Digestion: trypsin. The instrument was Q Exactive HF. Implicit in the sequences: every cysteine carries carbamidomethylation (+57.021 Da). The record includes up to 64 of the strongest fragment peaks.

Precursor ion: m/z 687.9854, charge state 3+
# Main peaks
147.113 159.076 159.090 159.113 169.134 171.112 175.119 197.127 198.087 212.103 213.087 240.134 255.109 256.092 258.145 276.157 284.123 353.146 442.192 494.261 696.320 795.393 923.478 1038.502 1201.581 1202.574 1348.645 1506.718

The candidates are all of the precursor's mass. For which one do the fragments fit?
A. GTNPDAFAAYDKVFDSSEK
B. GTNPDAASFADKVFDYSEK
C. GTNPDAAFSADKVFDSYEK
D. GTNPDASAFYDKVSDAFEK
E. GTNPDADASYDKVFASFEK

D: GTNPDASAFYDKVSDAFEK. b and y ions that find a matching peak: 4 for A, 6 for B, 5 for C, 11 for D and 4 for E.

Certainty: firm
Matched peaks: y1 at 147.113, y2 at 276.157, y4 at 494.261, y6 at 696.320, y7 at 795.393, y8 at 923.478, y9 at 1038.502, y10 at 1201.581, y11 at 1348.645, y13 at 1506.718, b2 at 159.076, y2-H2O at 258.145, b3-H2O at 255.109, b3-NH3 at 256.092, b4-NH3 at 353.146, internal NP at 212.103, internal PD at 213.087, internal PDA at 284.123, internal PDASA at 442.192, y10 isotope at 1202.574